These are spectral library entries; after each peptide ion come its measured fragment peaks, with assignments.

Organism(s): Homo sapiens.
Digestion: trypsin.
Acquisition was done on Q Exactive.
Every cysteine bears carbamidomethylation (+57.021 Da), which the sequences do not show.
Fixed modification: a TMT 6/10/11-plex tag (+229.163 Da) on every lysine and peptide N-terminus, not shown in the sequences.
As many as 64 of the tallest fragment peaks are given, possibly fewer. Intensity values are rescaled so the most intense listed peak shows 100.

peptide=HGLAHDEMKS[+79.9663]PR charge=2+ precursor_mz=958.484
116.113  13.4; 123.512  12.5; 145.841  13.0
173.149  17.4; 175.118  20.9 y1; 186.331  12.0
230.170  100.0 intact tag; 272.171  54.7 y2; 322.821  13.7
367.229  43.4 b1; 424.250  24.0 b2; 434.056  12.4
438.188  12.8; 442.793  12.6; 535.431  14.0
537.334  45.3 b3; 608.368  30.4 b4; 745.425  17.0 b5
860.455  38.2 b6; 909.495  70.9 p-H3PO4^2; 918.504  32.6
1451.760  25.8 y11-H3PO4; 1556.531  16.3; 1660.845  21.1
1663.851  30.3
Confidence: near certain

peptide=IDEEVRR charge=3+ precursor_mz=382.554
110.071  7.7; 112.087  34.3 immonium R-NH3; 113.070  4.5
115.086  18.9; 116.070  8.9; 120.080  6.0
142.097  4.3; 157.108  9.5 y1-H2O; 157.133  11.4
158.092  16.9 y1-NH3; 158.131  5.6; 161.140  5.4
173.149  4.3; 175.119  100.0 y1; 176.159  4.3
183.112  12.2; 201.123  6.4; 207.134  7.3 y3-NH3^2
215.647  54.4 y3^2; 217.081  6.1 int(DE-CO); 222.655  9.2
230.170  50.1 intact tag; 236.150  4.3; 239.150  11.2
241.639  5.4; 245.077  8.3 int(DE); 248.646  4.7
254.161  6.1; 271.162  4.2 y4-H2O^2; 272.171  8.7
274.186  12.5; 279.681  5.5; 280.169  5.6 y4^2
287.176  9.4; 297.167  11.6; 314.193  30.5 y2-NH3
315.258  20.0 a1; 331.217  13.8 y2; 335.685  6.1 y5-H2O^2
343.253  20.0 b1; 344.690  24.5 y5^2; 359.212  16.1
386.296  6.5; 402.203  9.8 y6^2; 413.260  26.1 y3-NH3
430.286  4.8 y3; 458.280  74.2 b2; 458.746  5.9
494.264  4.2; 494.763  6.2; 495.276  6.4
514.261  6.7 int(EEVR); 524.294  5.4; 532.272  6.3
542.303  8.3 y4-NH3; 559.328  17.0 y4; 573.307  19.1
587.322  22.6 b3; 647.298  5.6; 671.349  11.9 y5-NH3
688.371  13.3 y5; 716.364  11.1 b4; 743.370  6.4
786.368  13.1 y6-NH3
Confidence: near certain